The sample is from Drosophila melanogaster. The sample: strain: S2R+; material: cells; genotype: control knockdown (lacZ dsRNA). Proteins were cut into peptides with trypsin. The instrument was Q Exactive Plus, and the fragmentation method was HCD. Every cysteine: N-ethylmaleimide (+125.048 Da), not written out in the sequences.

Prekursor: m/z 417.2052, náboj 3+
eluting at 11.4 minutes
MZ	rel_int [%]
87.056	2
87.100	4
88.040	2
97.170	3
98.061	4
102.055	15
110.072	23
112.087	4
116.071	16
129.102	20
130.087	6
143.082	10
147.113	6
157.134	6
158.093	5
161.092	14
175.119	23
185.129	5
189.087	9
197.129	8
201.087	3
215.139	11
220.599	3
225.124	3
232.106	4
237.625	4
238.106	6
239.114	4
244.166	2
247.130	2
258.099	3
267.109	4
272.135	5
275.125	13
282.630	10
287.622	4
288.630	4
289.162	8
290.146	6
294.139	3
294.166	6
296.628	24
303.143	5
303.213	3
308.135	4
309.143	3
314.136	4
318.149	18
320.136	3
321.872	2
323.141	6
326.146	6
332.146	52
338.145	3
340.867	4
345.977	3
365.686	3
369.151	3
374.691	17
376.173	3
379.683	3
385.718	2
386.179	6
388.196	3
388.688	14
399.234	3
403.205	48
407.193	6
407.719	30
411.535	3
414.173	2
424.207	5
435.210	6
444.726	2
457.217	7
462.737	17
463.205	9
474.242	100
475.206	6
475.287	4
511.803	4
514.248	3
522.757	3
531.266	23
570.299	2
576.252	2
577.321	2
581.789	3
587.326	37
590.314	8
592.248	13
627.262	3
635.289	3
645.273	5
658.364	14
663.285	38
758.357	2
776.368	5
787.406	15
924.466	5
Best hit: STHHEALANNR (0.99)
Mods: none
Molecular formula: C50H80N20O18
Mass error: -1.7 ppm
Bond coverage: 10 of 10
Interpreted peaks: 87.056: Imm-N, 102.055: Imm-E, 110.072: Imm-H, 112.087: Imm-R-NH3, 157.134: int(AL-CO), 158.093: y1-NH3+, 161.092: a2+, 175.119: y1+, 185.129: int(AL), 189.087: b2+, 201.087: int(EA), 232.106: b4++, 237.625: y4++, 239.114: int(TH), 247.130: int(HH-CO), 267.109: int(HE), 272.135: y2-NH3+, 275.125: int(HH), 287.622: b5-H2O++, 289.162: y2+, 294.166: y5++, 296.628: b5++, 308.135: b3-H2O+, 320.136: int(HEA-H2O), 323.141: b6-H2O++, 326.146: b3+, 332.146: b6++, 338.145: int(HEA), 376.173: int(THH), 379.683: b7-H2O++, 386.179: y3-NH3+, 388.196: y10+++, 388.688: b7++, 403.205: y3+, 411.535: precursor-NH3+++, 424.207: b8++, 435.210: a4+, 457.217: y4-NH3+, 462.737: y8++, 463.205: b4+, 474.242: y4+, 475.206: int(HHEA), 522.757: y9-NH3++, 531.266: y9++, 570.299: y5-NH3+, 581.789: y10++, 587.326: y5+, 592.248: b5+, 635.289: a6+, 645.273: b6-H2O+, 658.364: y6+, 663.285: b6+, 758.357: b7-H2O+, 776.368: b7+, 787.406: y7+, 924.466: y8+